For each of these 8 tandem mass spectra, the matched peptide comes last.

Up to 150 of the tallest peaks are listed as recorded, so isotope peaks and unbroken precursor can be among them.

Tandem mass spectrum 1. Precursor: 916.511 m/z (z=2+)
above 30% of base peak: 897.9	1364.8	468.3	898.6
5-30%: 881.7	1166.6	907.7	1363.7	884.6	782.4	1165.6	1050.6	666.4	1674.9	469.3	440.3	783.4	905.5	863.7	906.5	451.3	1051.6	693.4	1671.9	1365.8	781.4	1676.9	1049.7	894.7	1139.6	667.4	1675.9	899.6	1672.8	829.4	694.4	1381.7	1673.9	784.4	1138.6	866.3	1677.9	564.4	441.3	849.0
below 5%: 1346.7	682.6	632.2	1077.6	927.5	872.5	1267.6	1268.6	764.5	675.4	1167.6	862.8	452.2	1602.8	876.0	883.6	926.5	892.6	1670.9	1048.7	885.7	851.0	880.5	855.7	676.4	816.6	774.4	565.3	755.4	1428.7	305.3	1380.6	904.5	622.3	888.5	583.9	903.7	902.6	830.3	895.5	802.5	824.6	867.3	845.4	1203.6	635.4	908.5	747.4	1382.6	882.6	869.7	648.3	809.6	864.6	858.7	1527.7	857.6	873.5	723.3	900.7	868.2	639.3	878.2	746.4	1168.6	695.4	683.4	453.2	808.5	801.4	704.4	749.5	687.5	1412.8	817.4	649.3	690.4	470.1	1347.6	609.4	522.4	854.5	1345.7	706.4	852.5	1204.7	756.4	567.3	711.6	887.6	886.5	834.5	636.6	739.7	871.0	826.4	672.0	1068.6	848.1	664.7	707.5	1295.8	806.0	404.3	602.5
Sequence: (+304.21)-YPTPYPDELK(+304.21) isolated at M+1 - 0.99
Elemental formula: C74[13C]14H133N13[15N]4O24
Protein match: Erbin (ERBIN, Q96RT1)
Species: Homo sapiens
Observed mass: 1831.007 Da (M+1 peak)
Peak assignments: 440.3 is a(1), 451.3 is y(1), 452.2 is y(1) 13C, 468.3 is b(1), 469.3 is b(1) 13C, 564.4 is y(2), 648.3 is b(3)-H2O, 666.4 is b(3), 675.4 is y(3)-H2O, 693.4 is y(3), 905.5 is y(5), 926.5 is b(5), 1050.6 is y(6)-H2O, 1138.6 is b(7), 1165.6 is y(7), 1267.6 is b(8), 1268.6 is b(8) 13C, 1346.7 is y(9)-NH3, 1347.6 is y(9)-NH3 13C, 1363.7 is y(9), 1380.6 is b(9)

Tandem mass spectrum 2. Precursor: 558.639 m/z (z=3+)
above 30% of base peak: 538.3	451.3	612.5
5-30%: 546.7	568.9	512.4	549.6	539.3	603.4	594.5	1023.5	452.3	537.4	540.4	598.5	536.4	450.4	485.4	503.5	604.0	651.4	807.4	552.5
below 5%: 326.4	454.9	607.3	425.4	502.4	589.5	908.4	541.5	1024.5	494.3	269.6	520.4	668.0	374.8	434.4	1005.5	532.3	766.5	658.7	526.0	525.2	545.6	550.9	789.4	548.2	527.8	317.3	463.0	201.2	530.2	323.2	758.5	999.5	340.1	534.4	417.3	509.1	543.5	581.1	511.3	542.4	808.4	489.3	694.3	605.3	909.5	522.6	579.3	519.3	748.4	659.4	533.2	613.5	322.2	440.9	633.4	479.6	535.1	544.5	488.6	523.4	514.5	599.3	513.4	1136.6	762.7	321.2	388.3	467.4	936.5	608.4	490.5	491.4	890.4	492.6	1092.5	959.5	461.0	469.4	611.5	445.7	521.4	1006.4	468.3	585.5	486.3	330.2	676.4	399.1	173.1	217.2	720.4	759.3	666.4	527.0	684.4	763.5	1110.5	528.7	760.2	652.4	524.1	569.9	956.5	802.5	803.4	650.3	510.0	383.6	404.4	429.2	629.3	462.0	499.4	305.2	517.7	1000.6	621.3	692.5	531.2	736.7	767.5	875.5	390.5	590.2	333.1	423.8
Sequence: SDHPGISITDLSK(+304.21) - 0.99
Elemental formula: C66[13C]7H121N17[15N]2O25
Protein match: FACT complex subunit SSRP1 (SSRP1, Q08945)
Species: Homo sapiens
Observed mass: 1672.895 Da
Peak assignments: 340.1 is b(3), 451.3 is y(1), 452.3 is y(1) 13C, 454.9 is b(9)²⁺, 494.3 is b(5), 512.4 is b(10)²⁺, 534.4 is y(7)²⁺, 538.3 is y(2), 539.3 is y(2) 13C, 568.9 is b(11)²⁺, 603.4 is b(12)-H2O²⁺, 607.3 is b(6), 608.4 is b(6) 13C, 612.5 is b(12)²⁺, 651.4 is y(3), 652.4 is y(3) 13C, 668.0 is y(10)²⁺, 694.3 is b(7), 748.4 is y(4)-H2O, 766.5 is y(4), 767.5 is y(4) 13C, 789.4 is b(8)-H2O, 807.4 is b(8), 808.4 is b(8) 13C, 908.4 is b(9), 909.5 is b(9) 13C, 1005.5 is b(10)-H2O, 1006.4 is b(10)-H2O 13C, 1023.5 is b(10), 1024.5 is b(10) 13C

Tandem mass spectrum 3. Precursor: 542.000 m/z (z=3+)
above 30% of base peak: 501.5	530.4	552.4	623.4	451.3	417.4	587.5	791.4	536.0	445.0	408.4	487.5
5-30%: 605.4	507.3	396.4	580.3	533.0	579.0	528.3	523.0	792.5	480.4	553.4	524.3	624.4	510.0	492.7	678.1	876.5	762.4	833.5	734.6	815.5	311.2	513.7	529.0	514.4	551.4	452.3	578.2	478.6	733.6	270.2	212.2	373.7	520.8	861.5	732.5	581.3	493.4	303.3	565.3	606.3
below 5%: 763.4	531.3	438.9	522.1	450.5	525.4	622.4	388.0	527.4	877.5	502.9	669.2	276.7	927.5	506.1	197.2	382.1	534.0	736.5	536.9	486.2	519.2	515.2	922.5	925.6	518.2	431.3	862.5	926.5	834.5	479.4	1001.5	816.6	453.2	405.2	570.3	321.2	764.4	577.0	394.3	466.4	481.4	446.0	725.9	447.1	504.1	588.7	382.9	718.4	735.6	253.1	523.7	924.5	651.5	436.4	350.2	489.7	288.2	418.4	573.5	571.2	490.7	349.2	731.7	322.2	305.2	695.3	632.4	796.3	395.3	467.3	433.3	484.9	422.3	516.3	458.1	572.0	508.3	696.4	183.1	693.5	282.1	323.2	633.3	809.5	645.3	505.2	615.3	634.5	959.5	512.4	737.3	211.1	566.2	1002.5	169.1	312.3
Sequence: LRPVNPNPLATK(+304.21) - 0.99
Elemental formula: C67[13C]7H127N19[15N]2O19
Protein match: RNA-binding protein FXR2 (FXR2, P51116)
Species: Homo sapiens
Observed mass: 1622.978 Da
Peak assignments: 270.2 is b(2), 396.4 is b(7)²⁺, 417.4 is y(5)²⁺, 445.0 is b(8)²⁺, 451.3 is y(1), 452.3 is y(1) 13C, 466.4 is b(4), 501.5 is b(9)²⁺, 523.0 is y(7)²⁺, 528.3 is b(10)-NH3²⁺ or b(10)-H2O²⁺, 536.0 is p-H2O³⁺, 552.4 is y(2), 553.4 is y(2) 13C, 580.3 is b(5), 581.3 is b(5) 13C, 587.5 is b(11)²⁺, 605.4 is y(3)-H2O, 606.3 is y(3)-H2O 13C, 623.4 is y(3), 624.4 is y(3) 13C, 678.1 is y(10)²⁺, 736.5 is y(4), 737.3 is y(4) 13C, 791.4 is b(7), 792.5 is b(7) 13C, 815.5 is y(5)-H2O, 816.6 is y(5)-H2O 13C, 833.5 is y(5), 834.5 is y(5) 13C, 1001.5 is b(9), 1002.5 is b(9) 13C

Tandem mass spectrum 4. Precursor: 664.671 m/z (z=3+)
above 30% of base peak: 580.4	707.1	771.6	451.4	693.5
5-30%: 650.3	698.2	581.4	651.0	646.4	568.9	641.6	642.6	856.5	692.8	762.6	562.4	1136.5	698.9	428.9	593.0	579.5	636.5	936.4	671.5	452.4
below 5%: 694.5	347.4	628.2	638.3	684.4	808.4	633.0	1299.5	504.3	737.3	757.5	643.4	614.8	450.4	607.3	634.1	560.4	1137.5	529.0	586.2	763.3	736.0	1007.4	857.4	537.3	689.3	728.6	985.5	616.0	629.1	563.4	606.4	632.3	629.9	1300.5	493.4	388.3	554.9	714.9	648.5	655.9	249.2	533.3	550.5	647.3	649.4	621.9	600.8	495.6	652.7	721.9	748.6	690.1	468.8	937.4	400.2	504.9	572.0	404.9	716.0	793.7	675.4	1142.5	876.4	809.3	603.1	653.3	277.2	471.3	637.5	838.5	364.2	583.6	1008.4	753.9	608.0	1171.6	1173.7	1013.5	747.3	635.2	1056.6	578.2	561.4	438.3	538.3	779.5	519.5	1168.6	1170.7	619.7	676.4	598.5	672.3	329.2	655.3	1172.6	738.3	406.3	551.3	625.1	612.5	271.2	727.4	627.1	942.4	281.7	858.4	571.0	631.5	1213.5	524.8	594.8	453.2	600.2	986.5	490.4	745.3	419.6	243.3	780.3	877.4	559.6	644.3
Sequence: GHENVEAAQAEYIEK(+304.21) - 0.99
Elemental formula: C80[13C]7H135N21[15N]2O30
Protein match: Propionyl-CoA carboxylase beta chain, mitochondrial (PCCB, P05166)
Species: Homo sapiens
Observed mass: 1990.991 Da
Peak assignments: 347.4 is y(3)²⁺, 428.9 is y(4)²⁺, 451.4 is y(1), 452.4 is y(1) 13C, 504.3 is b(10)²⁺, 537.3 is b(5), 538.3 is b(5) 13C, 562.4 is y(2)-H2O, 568.9 is b(11)²⁺, 580.4 is y(2), 581.4 is y(2) 13C, 593.0 is y(7)²⁺, 638.3 is a(6), 641.6 is b(12)-H2O²⁺ or b(12)-NH3²⁺, 650.3 is b(12)²⁺, 693.5 is y(3), 694.5 is y(3) 13C, 698.2 is b(13)-H2O²⁺ or b(13)-NH3²⁺, 707.1 is b(13)²⁺, 728.6 is y(10)²⁺, 737.3 is b(7), 738.3 is b(7) 13C, 771.6 is b(14)²⁺, 808.4 is b(8), 809.3 is b(8) 13C, 856.5 is y(4), 857.4 is y(4) 13C, 936.4 is b(9), 937.4 is b(9) 13C, 985.5 is y(5), 986.5 is y(5) 13C, 1007.4 is b(10), 1008.4 is b(10) 13C, 1136.5 is b(11), 1137.5 is b(11) 13C, 1299.5 is b(12), 1300.5 is b(12) 13C

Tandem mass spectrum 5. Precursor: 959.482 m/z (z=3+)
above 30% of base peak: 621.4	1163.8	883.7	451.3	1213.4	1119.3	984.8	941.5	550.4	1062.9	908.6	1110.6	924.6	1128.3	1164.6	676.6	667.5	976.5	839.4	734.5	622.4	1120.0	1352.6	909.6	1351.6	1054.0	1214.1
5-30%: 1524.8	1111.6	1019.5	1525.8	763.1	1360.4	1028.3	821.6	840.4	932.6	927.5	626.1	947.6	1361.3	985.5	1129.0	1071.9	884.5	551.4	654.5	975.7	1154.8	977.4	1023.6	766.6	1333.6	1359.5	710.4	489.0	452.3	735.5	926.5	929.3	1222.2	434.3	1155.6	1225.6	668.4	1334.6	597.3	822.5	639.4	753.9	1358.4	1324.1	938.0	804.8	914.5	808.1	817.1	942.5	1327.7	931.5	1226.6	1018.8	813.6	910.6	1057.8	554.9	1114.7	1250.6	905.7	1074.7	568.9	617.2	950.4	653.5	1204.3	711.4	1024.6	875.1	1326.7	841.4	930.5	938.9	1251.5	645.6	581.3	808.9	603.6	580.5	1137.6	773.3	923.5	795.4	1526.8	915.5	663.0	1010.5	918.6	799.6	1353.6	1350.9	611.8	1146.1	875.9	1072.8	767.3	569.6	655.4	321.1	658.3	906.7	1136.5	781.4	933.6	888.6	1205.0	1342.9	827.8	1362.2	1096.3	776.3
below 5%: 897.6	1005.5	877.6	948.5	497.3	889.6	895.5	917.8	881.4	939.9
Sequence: (+304.21)-EYIEHC(+57.02)NTPTTDSDSSIAVK(+304.21) isolated at M+1 - 0.95
Elemental formula: C110[13C]14H197N27[15N]4O44S
Protein match: Protein kintoun (DNAAF2, Q9NVR5)
Species: Homo sapiens
Observed mass: 2875.424 Da (M+1 peak)
Peak assignments: 434.3 is b(1), 451.3 is y(1), 452.3 is y(1) 13C, 489.0 is b(5)²⁺, 550.4 is y(2), 551.4 is y(2) 13C, 568.9 is b(6)²⁺, 597.3 is b(2), 621.4 is y(3), 622.4 is y(3) 13C, 626.1 is b(7)²⁺, 676.6 is b(8)²⁺, 710.4 is b(3), 711.4 is b(3) 13C, 734.5 is y(4), 735.5 is y(4) 13C, 763.1 is y(12)²⁺, 813.6 is y(13)²⁺, 821.6 is y(5), 822.5 is y(5) 13C, 839.4 is b(4), 840.4 is b(4) 13C, 883.7 is b(12)²⁺, 908.6 is y(6), 909.6 is y(6) 13C, 950.4 is y(15)²⁺, 976.5 is b(5), 977.4 is b(5) 13C, 984.8 is b(14)²⁺, 1005.5 is y(7)-H2O, 1023.6 is y(7), 1024.6 is y(7) 13C, 1028.3 is b(15)²⁺, 1071.9 is b(16)²⁺, 1110.6 is y(8), 1111.6 is y(8) 13C, 1128.3 is b(17)²⁺, 1136.5 is b(6), 1163.8 is b(18)²⁺, 1213.4 is b(19)²⁺, 1225.6 is y(9), 1226.6 is y(9) 13C, 1250.6 is b(7), 1251.5 is b(7) 13C, 1326.7 is y(10), 1333.6 is b(8)-H2O, 1351.6 is b(8), 1352.6 is b(8) 13C, 1524.8 is y(12), 1525.8 is y(12) 13C

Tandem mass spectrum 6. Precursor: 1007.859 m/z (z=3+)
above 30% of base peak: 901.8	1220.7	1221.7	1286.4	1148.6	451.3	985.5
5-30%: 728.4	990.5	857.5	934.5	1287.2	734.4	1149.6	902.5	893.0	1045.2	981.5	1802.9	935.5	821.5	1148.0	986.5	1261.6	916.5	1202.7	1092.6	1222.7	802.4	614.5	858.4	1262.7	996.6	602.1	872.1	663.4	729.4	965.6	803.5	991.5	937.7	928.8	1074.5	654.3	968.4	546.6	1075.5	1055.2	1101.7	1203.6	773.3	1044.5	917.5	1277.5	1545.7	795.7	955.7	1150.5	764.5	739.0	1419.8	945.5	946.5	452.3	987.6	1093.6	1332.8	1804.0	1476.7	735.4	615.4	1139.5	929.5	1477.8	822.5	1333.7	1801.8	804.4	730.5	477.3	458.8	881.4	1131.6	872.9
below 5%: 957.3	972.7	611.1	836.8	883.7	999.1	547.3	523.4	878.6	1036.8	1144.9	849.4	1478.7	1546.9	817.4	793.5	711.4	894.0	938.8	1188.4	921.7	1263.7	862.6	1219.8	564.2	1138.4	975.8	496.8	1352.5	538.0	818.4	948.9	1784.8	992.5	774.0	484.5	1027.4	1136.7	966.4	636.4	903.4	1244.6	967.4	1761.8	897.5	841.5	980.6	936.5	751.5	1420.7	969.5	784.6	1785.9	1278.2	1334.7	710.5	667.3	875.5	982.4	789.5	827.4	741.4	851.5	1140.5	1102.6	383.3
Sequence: (+304.21)-GDSVASLGTQPDLGSALYQENYK(+304.21) - 0.99
Elemental formula: C120[13C]14H211N29[15N]4O45
Protein match: Methylcrotonoyl-CoA carboxylase beta chain, mitochondrial (MCCC2, Q9HCC0)
Species: Homo sapiens
Observed mass: 3020.555 Da
Peak assignments: 451.3 is y(1), 452.3 is y(1) 13C, 477.3 is b(2), 614.5 is y(2), 615.4 is y(2) 13C, 663.4 is b(4), 711.4 is y(3)-NH3, 728.4 is y(3), 729.4 is y(3) 13C, 734.4 is b(5), 735.4 is b(5) 13C, 802.4 is b(14)²⁺, 821.5 is b(6), 822.5 is b(6) 13C, 857.5 is y(4), 858.4 is y(4) 13C, 872.1 is b(16)-H2O²⁺, 901.8 is y(13)²⁺, 916.5 is b(7)-H2O, 917.5 is b(7)-H2O 13C, 928.8 is b(17)-H2O²⁺, 934.5 is b(7), 935.5 is b(7) 13C, 937.7 is b(17)²⁺, 965.6 is y(14)²⁺, 968.4 is y(5)-NH3, 969.5 is y(5)-NH3 13C, 985.5 is y(5), 986.5 is y(5) 13C, 1044.5 is y(16)²⁺, 1092.6 is b(9), 1093.6 is b(9) 13C, 1131.6 is y(6)-NH3, 1148.0 is b(20)²⁺, 1148.6 is y(6), 1149.6 is y(6) 13C, 1202.7 is b(10)-H2O, 1220.7 is b(10), 1221.7 is b(10) 13C, 1261.6 is y(7), 1262.7 is y(7) 13C, 1286.4 is b(22)²⁺, 1332.8 is y(8), 1333.7 is y(8) 13C, 1419.8 is y(9), 1420.7 is y(9) 13C, 1476.7 is y(10), 1477.8 is y(10) 13C, 1545.7 is b(13), 1546.9 is b(13) 13C

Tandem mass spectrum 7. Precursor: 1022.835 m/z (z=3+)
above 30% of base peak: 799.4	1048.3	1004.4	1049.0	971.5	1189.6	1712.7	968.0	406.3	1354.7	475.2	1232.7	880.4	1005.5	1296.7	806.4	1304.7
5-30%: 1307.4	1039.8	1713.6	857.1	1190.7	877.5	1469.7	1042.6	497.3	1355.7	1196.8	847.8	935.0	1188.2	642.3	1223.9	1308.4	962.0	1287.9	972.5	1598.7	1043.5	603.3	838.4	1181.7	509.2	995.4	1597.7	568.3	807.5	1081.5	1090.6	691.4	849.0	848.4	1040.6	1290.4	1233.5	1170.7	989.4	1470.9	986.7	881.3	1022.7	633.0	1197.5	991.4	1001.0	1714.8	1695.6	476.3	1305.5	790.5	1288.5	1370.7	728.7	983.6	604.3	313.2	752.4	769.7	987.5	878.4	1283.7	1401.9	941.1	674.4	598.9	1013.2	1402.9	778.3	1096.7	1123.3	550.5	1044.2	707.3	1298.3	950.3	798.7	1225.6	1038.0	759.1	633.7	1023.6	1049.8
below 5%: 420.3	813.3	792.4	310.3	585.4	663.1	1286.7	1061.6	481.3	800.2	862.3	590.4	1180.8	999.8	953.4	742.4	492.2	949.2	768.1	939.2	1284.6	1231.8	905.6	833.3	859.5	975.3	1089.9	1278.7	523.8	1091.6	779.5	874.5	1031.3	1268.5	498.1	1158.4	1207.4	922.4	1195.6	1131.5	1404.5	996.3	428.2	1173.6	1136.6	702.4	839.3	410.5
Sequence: (+304.21)-TPSTM(+15.99)ENDSSNLDPSQAPSLAQPLVF - 0.95
Elemental formula: C125[13C]7H209N31[15N]2O48S
Protein match: Ubiquitin-associated protein 2-like (UBAP2L, Q14157)
Species: Homo sapiens
Observed mass: 3065.483 Da
Peak assignments: 406.3 is b(1), 475.2 is y(4), 476.3 is y(4) 13C, 590.4 is b(3), 603.3 is y(5), 642.3 is b(9)²⁺, 674.4 is y(6), 691.4 is b(4), 799.4 is b(12)²⁺, 838.4 is b(5), 839.3 is b(5) 13C, 847.8 is b(13)-H2O²⁺, 857.1 is b(13)²⁺, 874.5 is y(8), 971.5 is y(9), 972.5 is y(9) 13C, 1042.6 is y(10), 1043.5 is y(10) 13C, 1048.3 is b(17)²⁺, 1081.5 is b(7), 1170.7 is y(11), 1188.2 is b(20)-H2O²⁺, 1232.7 is b(21)²⁺, 1283.7 is b(9), 1284.6 is b(9) 13C, 1296.7 is b(22)²⁺, 1354.7 is y(13), 1355.7 is y(13) 13C, 1370.7 is b(10), 1469.7 is y(14), 1597.7 is b(12), 1598.7 is b(12) 13C, 1712.7 is b(13), 1713.6 is b(13) 13C

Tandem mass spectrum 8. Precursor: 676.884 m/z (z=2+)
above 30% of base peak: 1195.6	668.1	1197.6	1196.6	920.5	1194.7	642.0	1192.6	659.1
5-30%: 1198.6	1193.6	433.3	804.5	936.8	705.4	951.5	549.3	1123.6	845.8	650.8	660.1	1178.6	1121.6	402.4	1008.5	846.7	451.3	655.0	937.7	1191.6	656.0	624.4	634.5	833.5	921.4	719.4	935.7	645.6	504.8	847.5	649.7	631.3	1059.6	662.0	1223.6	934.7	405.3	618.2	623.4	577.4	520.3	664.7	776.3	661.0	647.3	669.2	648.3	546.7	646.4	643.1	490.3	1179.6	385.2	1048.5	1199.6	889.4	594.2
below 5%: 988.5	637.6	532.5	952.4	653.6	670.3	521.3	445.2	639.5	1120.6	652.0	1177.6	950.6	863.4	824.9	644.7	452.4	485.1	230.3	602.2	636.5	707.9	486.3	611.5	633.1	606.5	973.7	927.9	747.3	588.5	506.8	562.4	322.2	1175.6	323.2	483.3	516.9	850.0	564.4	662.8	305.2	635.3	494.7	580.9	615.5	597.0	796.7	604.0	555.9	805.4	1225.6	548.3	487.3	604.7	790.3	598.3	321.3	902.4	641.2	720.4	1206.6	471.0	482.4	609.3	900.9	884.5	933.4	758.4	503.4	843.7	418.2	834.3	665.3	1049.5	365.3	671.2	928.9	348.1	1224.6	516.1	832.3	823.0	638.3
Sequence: (+304.21)-QSGQVFGLGR - 0.99
Elemental formula: C53[13C]7H98N16[15N]2O17
Protein match: Calponin-2 (CNN2, Q99439)
Species: Homo sapiens
Observed mass: 1351.753 Da
Peak assignments: 385.2 is y(4)-NH3, 405.3 is a(1), 433.3 is b(1), 520.3 is b(2), 549.3 is y(5) or a(3), 577.4 is b(3), 668.1 is p-H2O²⁺, 705.4 is b(4), 804.5 is b(5), 805.4 is b(5) 13C, 833.5 is y(8), 834.3 is y(8) 13C, 920.5 is y(9), 921.4 is y(9) 13C, 951.5 is b(6), 952.4 is b(6) 13C, 1008.5 is b(7), 1121.6 is b(8), 1178.6 is b(9), 1179.6 is b(9) 13C

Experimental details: organism=Homo sapiens. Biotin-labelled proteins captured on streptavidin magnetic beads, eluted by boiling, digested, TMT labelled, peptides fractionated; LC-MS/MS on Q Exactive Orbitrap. Protease for the digest: trypsin. Instrument: Q Exactive HF, CID. The fragment scans are low resolution (about ±0.5 m/z).